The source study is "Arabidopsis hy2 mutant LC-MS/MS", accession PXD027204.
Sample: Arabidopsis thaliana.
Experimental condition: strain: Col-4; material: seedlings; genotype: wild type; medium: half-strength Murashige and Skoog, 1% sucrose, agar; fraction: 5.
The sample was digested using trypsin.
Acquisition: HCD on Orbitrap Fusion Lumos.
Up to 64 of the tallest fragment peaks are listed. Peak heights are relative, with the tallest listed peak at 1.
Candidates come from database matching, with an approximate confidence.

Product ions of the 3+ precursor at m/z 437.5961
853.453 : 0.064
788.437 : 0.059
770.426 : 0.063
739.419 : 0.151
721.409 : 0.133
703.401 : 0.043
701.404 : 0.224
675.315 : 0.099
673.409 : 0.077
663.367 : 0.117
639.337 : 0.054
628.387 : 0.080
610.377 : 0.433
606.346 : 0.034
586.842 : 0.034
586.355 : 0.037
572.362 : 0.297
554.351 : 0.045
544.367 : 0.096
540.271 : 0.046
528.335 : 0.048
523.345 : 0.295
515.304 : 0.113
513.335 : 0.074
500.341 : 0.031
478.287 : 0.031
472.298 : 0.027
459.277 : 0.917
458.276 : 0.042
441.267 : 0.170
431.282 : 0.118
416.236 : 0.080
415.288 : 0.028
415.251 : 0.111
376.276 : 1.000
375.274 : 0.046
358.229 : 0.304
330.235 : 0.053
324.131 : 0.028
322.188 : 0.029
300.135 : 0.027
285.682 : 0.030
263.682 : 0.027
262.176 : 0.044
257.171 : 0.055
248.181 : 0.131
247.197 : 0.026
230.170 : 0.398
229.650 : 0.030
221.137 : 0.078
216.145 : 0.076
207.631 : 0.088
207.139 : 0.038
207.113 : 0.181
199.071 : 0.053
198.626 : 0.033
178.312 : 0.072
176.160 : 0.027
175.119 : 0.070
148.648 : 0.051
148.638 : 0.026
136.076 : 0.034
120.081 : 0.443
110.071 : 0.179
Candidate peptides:
1. [+229.1629]-QTLESFK[+229.1629]	high
Mods: a TMT 6/10/11-plex tag on the N-terminus and a TMT 6/10/11-plex tag on K7; Formula: C54[13C]8H101N11[15N]2O17; Theoretical neutral mass: 1309.7647 Da; Precursor error: +1.3 ppm; Backbone bonds with an ion: 6 of 6; Order not fixed by the main ion series: none
Peaks accounted for: y1 = 376.276 | y2 = 523.345 | y2^2+ = 262.176 | y3 = 610.377 | y4 = 739.419 | b1 = 358.229 | b2 = 459.277 | b3 = 572.362 | b4 = 701.404 | b5 = 788.437 | y4-18 = 721.409 | b2-18 = 441.267 | b3-18 = 554.351 | b5-18 = 770.426 | a1 = 330.235 | a2 = 431.282 | a3 = 544.367 | a4 = 673.409 | Imm-F = 120.081 | intact tag = 230.170